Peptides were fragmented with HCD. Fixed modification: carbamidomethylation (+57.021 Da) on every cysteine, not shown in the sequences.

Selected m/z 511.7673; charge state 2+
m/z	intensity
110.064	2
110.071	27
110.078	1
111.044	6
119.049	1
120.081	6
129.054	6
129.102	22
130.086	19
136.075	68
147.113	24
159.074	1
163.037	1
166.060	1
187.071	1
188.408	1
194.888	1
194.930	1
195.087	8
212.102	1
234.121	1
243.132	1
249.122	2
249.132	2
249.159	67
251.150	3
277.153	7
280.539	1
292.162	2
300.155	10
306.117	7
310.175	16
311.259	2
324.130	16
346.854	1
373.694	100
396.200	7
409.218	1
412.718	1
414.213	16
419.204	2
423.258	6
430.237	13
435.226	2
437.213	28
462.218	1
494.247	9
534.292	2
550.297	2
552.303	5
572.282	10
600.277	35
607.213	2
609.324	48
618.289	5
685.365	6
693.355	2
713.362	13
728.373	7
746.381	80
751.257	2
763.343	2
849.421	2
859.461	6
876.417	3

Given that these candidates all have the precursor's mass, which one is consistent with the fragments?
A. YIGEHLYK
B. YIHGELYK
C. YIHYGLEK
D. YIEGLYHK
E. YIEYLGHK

Choice B (YIHGELYK). Matching b and y ions: 11 for A, 14 for B, 9 for C, 7 for D and 7 for E.

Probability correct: 0.99
Ion assignments:
373.694	y6++
746.381	y6
136.075	imm(Y)
249.159	a2
609.324	y5
600.277	b5
437.213	int(IHGE)
110.071	imm(H)
147.113	y1
129.102	y1-H2O
130.086	y1-NH3
324.130	int(HGE)
310.175	y2
414.213	b3
430.237	y7++
713.362	b6
572.282	a5
300.155	int(GEL)
195.087	int(HG)
396.200	b3-H2O
306.117	int(HGE-H2O)
728.373	y6-H2O
277.153	b2
423.258	y3
859.461	y7
685.365	a6
552.303	y4
876.417	b7
251.150	int(IH)
534.292	y4-H2O
187.071	int(GE)
243.132	int(EL)